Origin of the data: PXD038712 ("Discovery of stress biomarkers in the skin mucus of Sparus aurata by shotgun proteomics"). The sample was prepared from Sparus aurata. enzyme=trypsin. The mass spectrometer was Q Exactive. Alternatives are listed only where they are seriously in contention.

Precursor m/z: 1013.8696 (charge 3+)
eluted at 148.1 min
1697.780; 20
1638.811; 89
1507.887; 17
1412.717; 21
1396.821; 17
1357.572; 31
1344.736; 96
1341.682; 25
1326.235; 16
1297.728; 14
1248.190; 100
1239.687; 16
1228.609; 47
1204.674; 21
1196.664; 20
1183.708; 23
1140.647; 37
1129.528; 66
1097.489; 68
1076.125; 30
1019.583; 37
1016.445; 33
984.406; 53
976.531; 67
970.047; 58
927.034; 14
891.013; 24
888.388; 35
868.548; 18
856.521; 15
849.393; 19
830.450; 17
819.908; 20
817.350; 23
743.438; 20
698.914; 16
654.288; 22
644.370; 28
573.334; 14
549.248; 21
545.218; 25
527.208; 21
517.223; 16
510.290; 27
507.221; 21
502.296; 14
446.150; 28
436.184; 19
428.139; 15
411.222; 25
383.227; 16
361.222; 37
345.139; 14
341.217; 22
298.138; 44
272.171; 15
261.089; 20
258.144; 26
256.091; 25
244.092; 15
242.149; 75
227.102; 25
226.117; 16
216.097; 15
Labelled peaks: [(216.097, "int. SAG"), (242.149, "int. AGL"), (244.092, "int. ADG"), (256.091, "b3-H2O"), (258.144, "y2-NH3"), (341.217, "int. AGLV"), (345.139, "int. SQE"), (428.139, "b5-H2O"), (446.150, "b5"), (502.296, "y4"), (517.223, "a6"), (527.208, "b6-H2O"), (545.218, "b6"), (573.334, "y5"), (644.370, "y6"), (698.914, "y13^2"), (743.438, "y7"), (856.521, "y8"), (891.013, "y17^2"), (970.047, "y19^2"), (1019.583, "y20^2"), (1076.125, "y21^2"), (1140.647, "y22^2"), (1183.708, "y11"), (1204.674, "y23^2"), (1239.687, "y24-NH3^2"), (1248.190, "y24^2"), (1297.728, "y25^2"), (1326.235, "y26^2"), (1396.821, "y13")]
Proposed sequence: DSADGVSQELVSAGLVDGRDLVIVAANLQK
Estimated confidence: 99%
Other candidates: n/a
Intensity explained: 42%; Cleavages seen: 16 of 29; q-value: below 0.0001; Protein: non-specific serine/threonine protein kinase (oxsr1, A0A671YA20); Residues: 467-496; Organism: Sparus aurata; Order taken from the database: D1-D4, S12-A13, G14-D17, G18-R19, D20-V22, N27-K30
Likely co-fragmented peptide: HLEGMSEEAIMELNLPTGIPIVYELDK, 3+, precursor 1014.52. Ions: y8 976.531, b9 984.406, b10 1097.489, y12 1344.736, b12 1357.572, b15 1697.780